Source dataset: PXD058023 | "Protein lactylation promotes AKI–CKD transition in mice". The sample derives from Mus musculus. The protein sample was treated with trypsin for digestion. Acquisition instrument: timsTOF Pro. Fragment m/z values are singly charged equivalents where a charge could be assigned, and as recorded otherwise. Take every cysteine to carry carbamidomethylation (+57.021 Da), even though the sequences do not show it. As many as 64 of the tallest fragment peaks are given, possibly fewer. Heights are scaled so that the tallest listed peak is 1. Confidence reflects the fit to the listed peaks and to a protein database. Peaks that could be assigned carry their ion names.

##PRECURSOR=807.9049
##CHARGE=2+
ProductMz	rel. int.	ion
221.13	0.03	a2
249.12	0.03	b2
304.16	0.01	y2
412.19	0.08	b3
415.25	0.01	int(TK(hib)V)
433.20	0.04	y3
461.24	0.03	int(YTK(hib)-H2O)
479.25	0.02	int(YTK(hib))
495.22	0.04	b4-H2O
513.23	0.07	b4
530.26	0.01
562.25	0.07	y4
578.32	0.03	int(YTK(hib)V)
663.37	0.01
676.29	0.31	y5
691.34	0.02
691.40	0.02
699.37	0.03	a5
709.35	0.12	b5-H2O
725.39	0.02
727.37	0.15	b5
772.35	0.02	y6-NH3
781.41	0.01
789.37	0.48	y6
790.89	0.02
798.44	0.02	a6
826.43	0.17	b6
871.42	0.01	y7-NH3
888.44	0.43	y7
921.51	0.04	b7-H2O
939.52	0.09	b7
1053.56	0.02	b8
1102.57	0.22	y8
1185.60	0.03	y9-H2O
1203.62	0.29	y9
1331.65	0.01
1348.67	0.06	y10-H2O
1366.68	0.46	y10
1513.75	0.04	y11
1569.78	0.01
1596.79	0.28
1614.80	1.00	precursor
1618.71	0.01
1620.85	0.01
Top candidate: TFYTK(hib)VLNEEER
ID confidence: 90%
Precursor error: +1.0 ppm
Cleavages seen: 10 of 11
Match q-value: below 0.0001
Source protein: Catalase (Cat, P24270)
Taxon: Mus musculus
Order not fixed by the main ion series: E11-R12